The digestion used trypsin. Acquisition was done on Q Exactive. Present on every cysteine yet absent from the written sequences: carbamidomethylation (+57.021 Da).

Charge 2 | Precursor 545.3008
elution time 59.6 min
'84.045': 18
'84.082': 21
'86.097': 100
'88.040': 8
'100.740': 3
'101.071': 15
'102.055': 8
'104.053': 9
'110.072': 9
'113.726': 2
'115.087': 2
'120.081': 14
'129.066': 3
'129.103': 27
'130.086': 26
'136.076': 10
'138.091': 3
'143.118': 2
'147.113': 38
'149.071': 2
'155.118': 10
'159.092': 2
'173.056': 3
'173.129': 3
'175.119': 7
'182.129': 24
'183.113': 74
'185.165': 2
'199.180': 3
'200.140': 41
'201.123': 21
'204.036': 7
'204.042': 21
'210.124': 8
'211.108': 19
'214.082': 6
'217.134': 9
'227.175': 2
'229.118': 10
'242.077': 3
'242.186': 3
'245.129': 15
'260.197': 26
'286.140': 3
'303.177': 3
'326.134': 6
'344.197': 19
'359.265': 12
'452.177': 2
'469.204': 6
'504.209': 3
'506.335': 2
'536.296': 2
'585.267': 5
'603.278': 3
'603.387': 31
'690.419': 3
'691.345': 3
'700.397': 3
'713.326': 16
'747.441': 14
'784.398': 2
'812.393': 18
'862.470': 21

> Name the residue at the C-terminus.
K (lysine).

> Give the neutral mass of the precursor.
Multiplying (m/z − 1.00728) by 2 gives a neutral mass of 1088.587 Da.

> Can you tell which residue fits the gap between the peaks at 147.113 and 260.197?
A residue mass of 113.084, that of leucine or isoleucine (L/I), matches the observed gap of 113.084.

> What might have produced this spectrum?
1. QVDGSPFVIK (confident)

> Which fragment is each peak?
84.045 -> imm(Q-17) | 84.082 -> imm(K-17) | 86.097 -> imm(L/I) | 88.040 -> imm(D) | 101.071 -> a1 | 120.081 -> imm(F) | 129.103 -> y1-18 | 130.086 -> y1-17 | 147.113 -> y1 | 173.056 -> int DG | 200.140 -> a2 | 210.124 -> b2-18 | 211.108 -> b2-17 | 217.134 -> int PF-28 | 242.186 -> y2-18 | 245.129 -> int PF | 260.197 -> y2 | 326.134 -> b3-17 | 344.197 -> int PFV | 359.265 -> y3 | 469.204 -> b5-18 | 506.335 -> y4 | 536.296 -> prec-18^2 | 603.387 -> y5 | 690.419 -> y6 | 713.326 -> b7-18 | 747.441 -> y7 | 812.393 -> b8-18 | 862.470 -> y8